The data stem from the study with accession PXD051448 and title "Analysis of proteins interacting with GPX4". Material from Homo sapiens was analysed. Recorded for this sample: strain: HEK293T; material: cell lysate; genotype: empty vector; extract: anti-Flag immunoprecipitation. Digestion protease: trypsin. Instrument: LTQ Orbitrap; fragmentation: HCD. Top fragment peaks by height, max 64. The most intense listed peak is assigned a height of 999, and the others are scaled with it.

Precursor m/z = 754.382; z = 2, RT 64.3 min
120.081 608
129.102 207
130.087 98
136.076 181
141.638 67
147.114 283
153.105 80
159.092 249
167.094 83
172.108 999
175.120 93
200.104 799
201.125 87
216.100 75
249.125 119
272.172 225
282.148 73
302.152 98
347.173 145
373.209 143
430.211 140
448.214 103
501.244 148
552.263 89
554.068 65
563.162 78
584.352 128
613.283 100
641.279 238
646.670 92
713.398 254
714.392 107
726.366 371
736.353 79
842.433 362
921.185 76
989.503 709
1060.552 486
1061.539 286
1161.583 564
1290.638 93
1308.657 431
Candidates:
1. (cam)-AAFTAFEEAQLPR | medium, 70%
2. none of these | very low, 30%
Assignments: immonium F = 120.08 | a2 = 172.11 | y1 = 175.12 | b2 = 200.10 | int FT = 249.13 | y2 = 272.17 | b3 = 347.17 | b4-H2O = 430.21 | b4 = 448.21 | b5-H2O = 501.24 | y5 = 584.35 | y6 = 713.40 | y7 = 842.43 | y8 = 989.50 | y9 = 1060.55 | y10 = 1161.58 | y11-H2O = 1290.64 | y11 = 1308.66